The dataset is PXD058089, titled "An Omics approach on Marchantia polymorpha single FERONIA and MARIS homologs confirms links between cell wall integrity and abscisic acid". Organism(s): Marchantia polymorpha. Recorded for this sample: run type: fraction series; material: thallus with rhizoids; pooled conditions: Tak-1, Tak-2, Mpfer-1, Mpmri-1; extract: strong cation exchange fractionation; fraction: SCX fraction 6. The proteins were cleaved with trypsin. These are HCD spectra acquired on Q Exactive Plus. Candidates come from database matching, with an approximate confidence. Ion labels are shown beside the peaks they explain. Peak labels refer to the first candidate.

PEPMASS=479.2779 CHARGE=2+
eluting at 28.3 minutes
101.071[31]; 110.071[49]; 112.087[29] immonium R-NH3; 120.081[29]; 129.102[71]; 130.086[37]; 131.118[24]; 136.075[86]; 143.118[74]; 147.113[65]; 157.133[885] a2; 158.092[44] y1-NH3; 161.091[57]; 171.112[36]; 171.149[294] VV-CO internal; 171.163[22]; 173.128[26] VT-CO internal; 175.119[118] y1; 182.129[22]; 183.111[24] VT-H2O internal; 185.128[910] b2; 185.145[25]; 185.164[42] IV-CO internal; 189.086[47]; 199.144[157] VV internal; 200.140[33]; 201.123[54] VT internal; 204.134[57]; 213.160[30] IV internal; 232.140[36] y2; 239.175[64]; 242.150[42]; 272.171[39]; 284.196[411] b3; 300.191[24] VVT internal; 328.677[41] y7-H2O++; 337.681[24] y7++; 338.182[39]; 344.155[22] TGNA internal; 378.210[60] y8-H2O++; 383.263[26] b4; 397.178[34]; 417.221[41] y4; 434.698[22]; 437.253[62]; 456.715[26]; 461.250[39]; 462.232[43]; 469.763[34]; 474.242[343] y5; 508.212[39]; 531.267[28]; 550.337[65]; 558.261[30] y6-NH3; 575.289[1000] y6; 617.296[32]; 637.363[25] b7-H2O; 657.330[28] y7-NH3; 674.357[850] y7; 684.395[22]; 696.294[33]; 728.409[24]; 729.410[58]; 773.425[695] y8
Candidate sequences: {"AIVVTGNAGR": "99%"}
PTMs: none; Formula: C40H72N14O13; Calculated monoisotopic mass: 956.5403 Da; Bonds covered: 7 of 9; Neutral mass: 956.541 Da